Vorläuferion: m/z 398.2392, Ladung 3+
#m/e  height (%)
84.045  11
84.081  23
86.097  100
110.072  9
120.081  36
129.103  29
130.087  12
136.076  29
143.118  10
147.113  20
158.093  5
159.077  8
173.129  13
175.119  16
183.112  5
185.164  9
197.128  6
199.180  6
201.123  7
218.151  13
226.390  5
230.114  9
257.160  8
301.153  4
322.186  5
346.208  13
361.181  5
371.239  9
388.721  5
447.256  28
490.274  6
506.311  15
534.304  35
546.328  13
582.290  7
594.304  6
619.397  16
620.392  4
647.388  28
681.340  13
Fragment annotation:
ion	m/z
y1	147.113
y2	218.151
y4	346.208
y5	447.256
y6	546.328
b3	371.239
b4	534.304
b5	647.388
y1-18	129.103
y1-17	130.087
y2-17	201.123
a4	506.311
a5	619.397
internal TG	159.077
internal TGA	230.114
internal TGAA	301.153
imm K-17	84.081
imm L/I	86.097
imm Y	136.076
Sequences that fit:
1. RITYLVTGAAK 99%
Modified residues: none
Elemental formula: C54H93N15O15
Mass error: -1.5 ppm
Explained intensity: 68%
Bonds covered: 7 of 10
Observed mass: 1191.696 Da

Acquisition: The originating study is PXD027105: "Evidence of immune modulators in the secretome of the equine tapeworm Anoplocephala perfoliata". Adult equine tapeworms were maintained in vitro and their secretome was fractionated by size exclusion chromatography into extracellular vesicles (EVs) and EV-depleted excretory-secretory products (ESP). Proteomics profiled whole EVs, trypsin-shaved EV surface proteins and EV-depleted ESP to identify putative immune modulators, searched against a new de novo transcriptome. Conditions of this sample: organism: Anoplocephala perfoliata; material: excretory-secretory products (culture supernatant of adult worms); medium: supplemented DMEM; time: 5 h in vitro maintenance. The digestion used trypsin. Acquisition was done on Q Exactive HF.